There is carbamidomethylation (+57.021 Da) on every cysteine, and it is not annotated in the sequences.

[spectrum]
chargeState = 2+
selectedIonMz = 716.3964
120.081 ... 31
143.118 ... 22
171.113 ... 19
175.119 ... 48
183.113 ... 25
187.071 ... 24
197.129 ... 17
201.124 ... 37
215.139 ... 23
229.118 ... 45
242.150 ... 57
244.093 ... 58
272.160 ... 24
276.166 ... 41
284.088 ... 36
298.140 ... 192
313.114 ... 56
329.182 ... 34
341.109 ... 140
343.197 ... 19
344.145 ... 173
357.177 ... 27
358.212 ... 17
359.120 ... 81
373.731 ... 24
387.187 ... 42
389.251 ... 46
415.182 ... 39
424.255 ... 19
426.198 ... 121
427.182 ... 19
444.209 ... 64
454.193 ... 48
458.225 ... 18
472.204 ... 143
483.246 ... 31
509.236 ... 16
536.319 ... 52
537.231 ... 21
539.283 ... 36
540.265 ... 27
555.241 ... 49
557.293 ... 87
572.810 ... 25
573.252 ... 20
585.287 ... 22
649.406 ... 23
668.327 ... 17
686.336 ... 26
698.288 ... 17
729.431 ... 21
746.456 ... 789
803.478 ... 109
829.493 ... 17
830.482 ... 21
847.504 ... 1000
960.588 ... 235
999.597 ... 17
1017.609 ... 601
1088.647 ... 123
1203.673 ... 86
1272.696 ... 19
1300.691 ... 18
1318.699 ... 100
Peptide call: LS[Formyl]DAGITPLFLTR - 85%
Error: +0.9 ppm
Cleavages seen: 12 of 12
Protein: Collagen alpha-3(VI) chain (COL6A3, P12111)
Species: Homo sapiens
Observed mass: 1430.778 Da
Marked peaks: 175.12 (y1), 276.17 (y2), 389.25 (y3), 536.32 (y4), 649.41 (y5), 746.46 (y6), 373.73 (y6(2+)), 847.50 (y7), 424.26 (y7(2+)), 960.59 (y8), 1017.61 (y9), 1088.65 (y10), 1203.67 (y11), 1318.70 (y12), 229.12 (b2), 344.15 (b3), 415.18 (b4), 472.20 (b5), 585.29 (b6), 686.34 (b7), 729.43 (y6-NH3), 829.49 (y7-H2O), 830.48 (y7-NH3), 999.60 (y9-H2O), 1300.69 (y12-H2O), 454.19 (b5-H2O), 668.33 (b7-H2O), 201.12 (a2), 387.19 (a4), 444.21 (a5), 557.29 (a6), 143.12 (GI-CO internal), 171.11 (GI internal), 187.07 (DA internal), 197.13 (IT-H2O internal), 215.14 (IT internal), 242.15 (AGI internal), 244.09 (DAG internal), 272.16 (GIT internal), 343.20 (AGIT internal), 357.18 (DAGI internal), 358.21 (PLF internal), 359.12 (S[Formyl]DAG internal), 120.08 (imm F)

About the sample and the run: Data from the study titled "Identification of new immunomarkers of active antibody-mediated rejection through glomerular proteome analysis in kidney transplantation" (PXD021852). The sample analysed here came from Homo sapiens. Conditions of this sample: material: laser-microdissected glomeruli from FFPE kidney allograft biopsy. Protease used: trypsin. The instrument used was Orbitrap Fusion Lumos.